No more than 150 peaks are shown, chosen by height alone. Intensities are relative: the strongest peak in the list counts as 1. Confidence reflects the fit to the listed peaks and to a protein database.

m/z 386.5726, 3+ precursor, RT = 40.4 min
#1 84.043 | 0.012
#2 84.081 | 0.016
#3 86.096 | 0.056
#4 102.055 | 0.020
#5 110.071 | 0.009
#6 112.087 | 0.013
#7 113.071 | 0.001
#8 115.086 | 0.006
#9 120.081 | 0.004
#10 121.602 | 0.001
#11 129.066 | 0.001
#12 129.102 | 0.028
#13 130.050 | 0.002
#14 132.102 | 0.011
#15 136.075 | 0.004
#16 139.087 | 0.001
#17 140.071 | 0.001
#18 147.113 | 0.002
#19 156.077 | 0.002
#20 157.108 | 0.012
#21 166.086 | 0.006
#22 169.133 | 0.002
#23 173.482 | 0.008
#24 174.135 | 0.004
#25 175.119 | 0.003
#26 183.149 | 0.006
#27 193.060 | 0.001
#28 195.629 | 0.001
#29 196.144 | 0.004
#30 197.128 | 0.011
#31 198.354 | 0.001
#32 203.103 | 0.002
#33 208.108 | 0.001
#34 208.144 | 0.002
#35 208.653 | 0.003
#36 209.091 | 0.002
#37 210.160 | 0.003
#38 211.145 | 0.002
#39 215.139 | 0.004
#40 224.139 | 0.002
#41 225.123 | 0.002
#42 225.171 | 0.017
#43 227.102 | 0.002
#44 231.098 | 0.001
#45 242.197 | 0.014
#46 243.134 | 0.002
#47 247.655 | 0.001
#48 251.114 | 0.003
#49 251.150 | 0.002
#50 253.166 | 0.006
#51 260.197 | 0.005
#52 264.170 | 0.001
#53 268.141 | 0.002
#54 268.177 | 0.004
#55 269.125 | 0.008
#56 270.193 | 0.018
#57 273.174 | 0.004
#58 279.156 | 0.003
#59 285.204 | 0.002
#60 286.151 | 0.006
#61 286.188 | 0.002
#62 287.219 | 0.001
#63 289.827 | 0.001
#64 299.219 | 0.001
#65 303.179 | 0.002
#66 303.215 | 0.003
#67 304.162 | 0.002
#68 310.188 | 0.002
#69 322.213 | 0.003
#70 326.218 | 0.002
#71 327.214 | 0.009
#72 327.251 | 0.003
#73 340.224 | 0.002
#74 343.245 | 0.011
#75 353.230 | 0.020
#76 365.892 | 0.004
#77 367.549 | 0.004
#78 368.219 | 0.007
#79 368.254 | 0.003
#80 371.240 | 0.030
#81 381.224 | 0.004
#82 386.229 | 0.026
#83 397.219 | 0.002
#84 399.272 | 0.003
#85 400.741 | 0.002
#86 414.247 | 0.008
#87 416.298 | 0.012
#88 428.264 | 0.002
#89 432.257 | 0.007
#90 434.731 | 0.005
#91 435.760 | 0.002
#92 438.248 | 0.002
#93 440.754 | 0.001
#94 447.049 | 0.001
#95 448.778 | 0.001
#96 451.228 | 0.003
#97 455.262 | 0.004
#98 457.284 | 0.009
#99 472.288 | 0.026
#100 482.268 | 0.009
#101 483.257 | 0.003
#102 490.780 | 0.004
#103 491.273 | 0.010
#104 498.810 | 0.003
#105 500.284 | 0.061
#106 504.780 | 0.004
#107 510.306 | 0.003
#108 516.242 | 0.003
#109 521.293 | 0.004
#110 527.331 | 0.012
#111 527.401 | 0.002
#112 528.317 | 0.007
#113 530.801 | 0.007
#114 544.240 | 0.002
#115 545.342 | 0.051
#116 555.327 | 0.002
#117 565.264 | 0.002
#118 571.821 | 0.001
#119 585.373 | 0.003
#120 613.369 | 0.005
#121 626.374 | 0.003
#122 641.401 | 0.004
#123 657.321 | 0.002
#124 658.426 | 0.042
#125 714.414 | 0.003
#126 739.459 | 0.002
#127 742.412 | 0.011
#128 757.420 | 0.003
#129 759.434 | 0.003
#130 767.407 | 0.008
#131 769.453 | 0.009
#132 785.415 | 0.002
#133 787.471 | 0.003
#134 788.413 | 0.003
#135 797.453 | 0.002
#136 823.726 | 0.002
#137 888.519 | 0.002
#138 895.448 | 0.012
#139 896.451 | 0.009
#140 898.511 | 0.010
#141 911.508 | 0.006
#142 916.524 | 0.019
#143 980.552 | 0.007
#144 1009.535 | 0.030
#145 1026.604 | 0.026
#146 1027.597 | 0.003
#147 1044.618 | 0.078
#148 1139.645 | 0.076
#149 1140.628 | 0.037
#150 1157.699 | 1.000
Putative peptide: RLTELERKL
ID confidence: almost certain
Modifications: none
Calculated mass: 1156.6928 Da
Precursor error: +2.7 ppm
Bonds covered: 7 of 8
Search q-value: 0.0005
Protein: Cell cycle progression protein 1 (CCPG1, Q9ULG6)
Location: 430-438
Organism: Homo sapiens
Neutral mass: 1156.696 Da
Interpreted peaks:
| m/z | ion |
|---|---|
| 84.081 | Imm-K-NH3 |
| 86.096 | Imm-L/I |
| 102.055 | Imm-E |
| 112.087 | Imm-R-NH3 |
| 132.102 | y1+ |
| 208.653 | y3++ |
| 242.197 | a2+ |
| 253.166 | b2-NH3+ |
| 260.197 | y2+ |
| 264.170 | y4-H2O++ |
| 270.193 | b2+ |
| 273.174 | y4++ |
| 343.245 | a3+ |
| 353.230 | b3-H2O+ |
| 371.240 | b3+ |
| 399.272 | y3-NH3+ |
| 414.247 | ERK internal |
| 416.298 | y3+ |
| 435.760 | y7-H2O++ |
| 440.754 | b7-H2O++ |
| 472.288 | a4+ |
| 482.268 | b4-H2O+ |
| 483.257 | b4-NH3+ |
| 500.284 | b4+ |
| 527.331 | y4-H2O+ |
| 528.317 | y4-NH3+ |
| 545.342 | y4+ |
| 585.373 | a5+ |
| 613.369 | b5+ |
| 641.401 | y5-NH3+ |
| 658.426 | y5+ |
| 714.414 | a6+ |
| 742.412 | b6+ |
| 769.453 | y6-H2O+ |
| 787.471 | y6+ |
| 888.519 | y7+ |
| 898.511 | b7+ |
| 1026.604 | b8+ |
| 1157.699 | parent+ |

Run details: The analysed material came from Homo sapiens. Sample conditions: run type: fraction series; strain: SK-N-MC expressing HLA-A*02:01; material: cells; health: Ewing sarcoma; treatment: untreated; extract: HLA class I peptides (bb7.2 immunoprecipitation); fraction: 8. The peptides were measured without protease digestion. Mass spectrometer used: Orbitrap Fusion.